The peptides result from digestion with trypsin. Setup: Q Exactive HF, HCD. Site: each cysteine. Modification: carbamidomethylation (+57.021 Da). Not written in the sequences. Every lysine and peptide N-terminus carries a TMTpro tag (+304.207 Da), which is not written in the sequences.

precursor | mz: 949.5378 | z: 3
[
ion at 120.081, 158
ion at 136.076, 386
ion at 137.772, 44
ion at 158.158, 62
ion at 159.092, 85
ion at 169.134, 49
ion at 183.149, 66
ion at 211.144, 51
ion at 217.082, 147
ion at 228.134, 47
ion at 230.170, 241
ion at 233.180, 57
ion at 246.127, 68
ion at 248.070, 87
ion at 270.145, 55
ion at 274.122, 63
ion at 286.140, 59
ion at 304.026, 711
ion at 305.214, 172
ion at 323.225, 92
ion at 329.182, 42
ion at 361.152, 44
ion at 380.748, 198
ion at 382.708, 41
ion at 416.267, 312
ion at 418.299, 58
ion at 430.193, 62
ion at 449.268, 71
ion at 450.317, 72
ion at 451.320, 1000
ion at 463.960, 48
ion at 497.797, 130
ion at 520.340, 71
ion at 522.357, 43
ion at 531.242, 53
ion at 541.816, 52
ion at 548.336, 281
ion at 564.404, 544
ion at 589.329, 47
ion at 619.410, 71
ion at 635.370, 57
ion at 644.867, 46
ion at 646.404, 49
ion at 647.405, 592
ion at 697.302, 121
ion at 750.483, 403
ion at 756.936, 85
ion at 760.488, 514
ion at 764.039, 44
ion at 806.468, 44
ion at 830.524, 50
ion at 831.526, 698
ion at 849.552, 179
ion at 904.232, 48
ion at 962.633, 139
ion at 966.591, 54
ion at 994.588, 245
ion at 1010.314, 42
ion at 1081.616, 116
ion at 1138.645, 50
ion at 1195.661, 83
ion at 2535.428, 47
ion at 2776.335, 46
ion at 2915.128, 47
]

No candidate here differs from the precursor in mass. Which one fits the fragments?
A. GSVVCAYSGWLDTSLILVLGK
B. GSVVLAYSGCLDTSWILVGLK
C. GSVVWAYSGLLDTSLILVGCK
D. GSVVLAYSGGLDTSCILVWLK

Chosen: D (GSVVLAYSGGLDTSCILVWLK).

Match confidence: high, 99%
Fragment annotation:
451.320  y1
831.526  b6
647.405  b4
564.404  y2
760.488  b5
750.483  y3
136.076  imm. Y
548.336  b3
994.588  b7
849.552  y4
305.214  whole tag
217.082  int(DT)
962.633  y5
1081.616  b8
248.070  int(SC)
159.092  imm. W
1195.661  b10
449.268  b2
520.340  a3
619.410  a4
246.127  int(CI-CO)
274.122  int(CI)
286.140  int(GLD)
966.591  a7
1138.645  b9
228.134  int(GGL)
361.152  int(SCI)